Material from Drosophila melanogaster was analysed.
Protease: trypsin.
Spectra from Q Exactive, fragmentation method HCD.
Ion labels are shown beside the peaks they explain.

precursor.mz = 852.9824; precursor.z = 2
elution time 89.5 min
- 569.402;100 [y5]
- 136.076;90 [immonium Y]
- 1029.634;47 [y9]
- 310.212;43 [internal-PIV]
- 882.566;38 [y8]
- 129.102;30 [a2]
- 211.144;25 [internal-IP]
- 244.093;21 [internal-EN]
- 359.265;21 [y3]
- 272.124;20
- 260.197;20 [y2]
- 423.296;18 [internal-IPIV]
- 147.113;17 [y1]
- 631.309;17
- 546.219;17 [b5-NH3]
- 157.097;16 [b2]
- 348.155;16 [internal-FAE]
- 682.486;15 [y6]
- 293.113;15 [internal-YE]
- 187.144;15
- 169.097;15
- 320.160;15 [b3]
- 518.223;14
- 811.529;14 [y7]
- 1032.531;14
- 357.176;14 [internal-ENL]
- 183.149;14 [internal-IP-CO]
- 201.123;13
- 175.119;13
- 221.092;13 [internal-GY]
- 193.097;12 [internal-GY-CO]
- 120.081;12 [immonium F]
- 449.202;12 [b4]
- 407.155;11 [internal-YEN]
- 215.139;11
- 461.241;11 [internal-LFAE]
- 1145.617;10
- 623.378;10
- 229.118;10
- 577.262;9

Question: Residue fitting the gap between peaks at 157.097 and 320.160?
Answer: Gap of 163.063 observed, consistent with residue mass 163.063 for tyrosine (Y).

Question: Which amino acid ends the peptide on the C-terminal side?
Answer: Lysine (K)

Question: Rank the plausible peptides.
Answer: VGYENLFAEIPIVIK, very strong

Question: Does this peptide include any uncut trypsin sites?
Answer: No site was missed.

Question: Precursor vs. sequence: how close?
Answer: The calculated m/z comes out at 852.9822, for an error of +0.3 ppm.

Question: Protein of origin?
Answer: Eukaryotic translation initiation factor 3 subunit H (eIF3h, Q9U9Q4), residues 173 to 187.